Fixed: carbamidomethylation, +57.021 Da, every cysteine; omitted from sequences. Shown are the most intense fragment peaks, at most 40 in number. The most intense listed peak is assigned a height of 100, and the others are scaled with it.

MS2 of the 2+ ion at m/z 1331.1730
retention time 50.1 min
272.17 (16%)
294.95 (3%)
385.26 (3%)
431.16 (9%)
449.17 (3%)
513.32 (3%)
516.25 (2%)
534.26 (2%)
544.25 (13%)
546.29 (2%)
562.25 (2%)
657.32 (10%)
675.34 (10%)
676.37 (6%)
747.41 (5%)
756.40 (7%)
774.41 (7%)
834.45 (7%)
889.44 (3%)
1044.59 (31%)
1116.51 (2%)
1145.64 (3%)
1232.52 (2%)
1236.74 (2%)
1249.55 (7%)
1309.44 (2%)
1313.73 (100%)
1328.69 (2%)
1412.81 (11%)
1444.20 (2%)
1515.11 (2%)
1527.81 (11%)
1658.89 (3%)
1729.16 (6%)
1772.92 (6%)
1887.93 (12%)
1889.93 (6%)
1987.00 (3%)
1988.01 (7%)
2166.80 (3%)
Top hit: EFGDLLVDNMDVPATPLSAYQIPR - secure, 99%
Calculated mass: 2660.3156 Da
Error: +6.0 ppm
Matched intensity: 88%
From protein: GRB2-associated-binding protein 2 (GAB2, Q9UQC2)
Position in protein: 305-328
Measured neutral mass: 2660.331 Da
Stretches of unproven order: E1-D4, P13-A14, P16-L17, P23-R24
Annotated peaks:
272.17	y2
385.26	y3
431.16	b4-H2O
449.17	b4
513.32	y4
534.26	a5
544.25	b5-H2O
562.25	b5
657.32	b6-H2O
675.34	b6
676.37	y5
747.41	y6
756.40	b7-H2O
774.41	b7
834.45	y7
889.44	b8
1044.59	y9
1116.51	b10-H2O
1145.64	y10
1232.52	b11-NH3
1249.55	b11
1313.73	y12
1412.81	y13
1527.81	y14
1658.89	y15
1772.92	y16
1887.93	y17
1987.00	y18

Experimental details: Derived from Homo sapiens. Enzyme used for proteolysis: trypsin. The fragments were produced by HCD.